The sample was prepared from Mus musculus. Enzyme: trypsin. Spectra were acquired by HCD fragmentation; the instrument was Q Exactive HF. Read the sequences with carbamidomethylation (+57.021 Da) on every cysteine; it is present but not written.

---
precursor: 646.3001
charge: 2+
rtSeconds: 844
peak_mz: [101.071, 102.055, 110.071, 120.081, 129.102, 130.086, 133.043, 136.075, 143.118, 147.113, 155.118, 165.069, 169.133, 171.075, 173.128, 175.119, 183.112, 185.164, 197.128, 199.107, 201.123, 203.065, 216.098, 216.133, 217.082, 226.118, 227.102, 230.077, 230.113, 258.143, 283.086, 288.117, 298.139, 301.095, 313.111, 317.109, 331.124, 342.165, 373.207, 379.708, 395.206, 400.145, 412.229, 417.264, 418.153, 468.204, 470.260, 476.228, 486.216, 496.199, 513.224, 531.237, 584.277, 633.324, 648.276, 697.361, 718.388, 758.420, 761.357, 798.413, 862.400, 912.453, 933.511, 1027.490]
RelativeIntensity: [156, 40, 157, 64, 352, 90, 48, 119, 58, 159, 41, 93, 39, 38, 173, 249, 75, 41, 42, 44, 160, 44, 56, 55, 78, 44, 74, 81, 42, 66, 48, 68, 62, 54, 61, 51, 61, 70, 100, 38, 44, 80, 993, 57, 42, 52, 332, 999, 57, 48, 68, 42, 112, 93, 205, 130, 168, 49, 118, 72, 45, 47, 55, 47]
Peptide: LSDNTLGDPGM[+15.9949]R (0.90); or LSDNTLGDP[+15.9949]GMR (0.10)
Mods: oxidation on M11 | Theoretical neutral mass: 1290.5874 Da | Share of listed intensity explained: 51% | Protein match: NACHT, LRR and PYD domains-containing protein 3 (Nlrp3, Q8R4B8) | Position in protein: 745-756 | Organism: Mus musculus | Peptide ends: one end was not made by the enzyme | Residues whose order the peaks leave open: L1-S2, D3-N4, G7-D8, P9-M11
Assigned peaks under the best match: {"173.128": "a2+", "175.119": "y1+", "183.112": "b2-H2O+", "201.123": "b2+", "298.139": "b3-H2O+", "313.111": "int(DNT-H2O)", "317.109": "int(SDN)", "331.124": "int(DNT)", "412.229": "y4-CH4SO+", "418.153": "int(SDNT)", "476.228": "y4+", "513.224": "b5-H2O+", "531.237": "b5+", "584.277": "y6-CH4SO+", "648.276": "y6+", "697.361": "y7-CH4SO+", "761.357": "y7+", "798.413": "y8-CH4SO+", "862.400": "y8+", "912.453": "y9-CH4SO+"}